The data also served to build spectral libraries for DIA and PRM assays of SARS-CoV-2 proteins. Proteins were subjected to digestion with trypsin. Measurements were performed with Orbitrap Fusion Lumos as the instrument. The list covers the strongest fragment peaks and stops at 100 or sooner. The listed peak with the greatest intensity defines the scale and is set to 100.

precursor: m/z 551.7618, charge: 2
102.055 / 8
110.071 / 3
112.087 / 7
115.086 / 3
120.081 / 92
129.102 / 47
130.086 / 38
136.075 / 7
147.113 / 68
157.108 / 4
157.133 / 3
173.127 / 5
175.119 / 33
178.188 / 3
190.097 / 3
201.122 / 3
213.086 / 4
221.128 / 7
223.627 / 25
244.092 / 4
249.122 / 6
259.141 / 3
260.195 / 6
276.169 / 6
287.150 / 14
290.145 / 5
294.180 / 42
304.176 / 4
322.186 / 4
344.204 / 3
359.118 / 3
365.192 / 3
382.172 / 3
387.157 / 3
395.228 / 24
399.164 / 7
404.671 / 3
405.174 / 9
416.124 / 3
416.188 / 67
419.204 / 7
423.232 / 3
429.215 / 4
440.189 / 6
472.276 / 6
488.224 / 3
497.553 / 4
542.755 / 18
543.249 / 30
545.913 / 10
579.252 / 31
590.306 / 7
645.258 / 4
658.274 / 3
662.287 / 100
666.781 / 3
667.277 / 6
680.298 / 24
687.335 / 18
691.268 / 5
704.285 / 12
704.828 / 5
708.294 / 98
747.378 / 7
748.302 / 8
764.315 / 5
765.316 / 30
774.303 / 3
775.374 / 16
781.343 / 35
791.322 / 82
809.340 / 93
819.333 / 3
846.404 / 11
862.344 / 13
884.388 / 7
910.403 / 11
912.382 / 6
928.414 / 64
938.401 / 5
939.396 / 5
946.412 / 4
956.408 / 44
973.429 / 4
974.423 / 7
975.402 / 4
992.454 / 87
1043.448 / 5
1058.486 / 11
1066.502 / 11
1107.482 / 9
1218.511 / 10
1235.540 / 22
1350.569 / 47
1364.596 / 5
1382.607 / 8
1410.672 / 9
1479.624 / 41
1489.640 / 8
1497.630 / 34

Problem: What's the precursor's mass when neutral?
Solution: A neutral mass of 1101.509 Da follows from (m/z − 1.00728) × 2.

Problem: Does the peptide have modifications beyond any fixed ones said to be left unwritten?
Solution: No, nothing to report.

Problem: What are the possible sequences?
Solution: RGSDYETFK
Certainty: 99%

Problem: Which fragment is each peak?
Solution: Imm-E 102.055, Imm-R-NH3 112.087, Imm-F 120.081, y1-H2O 129.102, y1-NH3 130.086, Imm-Y 136.075, y1 147.113, TF-CO internal 221.128, TF internal 249.122, y2-H2O 276.169, y2 294.180, y3 395.228, b4-NH3 399.164, b7^2+ 405.174, b4 416.188, precursor-H2O^2+ 542.755, precursor-NH3^2+ 543.249, b5 579.252, a6 680.298, y5 687.335, b6-NH3 691.268, b6 708.294, a7 781.343, b7 809.340, a8 928.414, b8-H2O 938.401, b8-H2O 13C 939.396, y8 946.412, b8 956.408

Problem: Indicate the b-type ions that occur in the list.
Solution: b4, b5, b6, b7 and b8.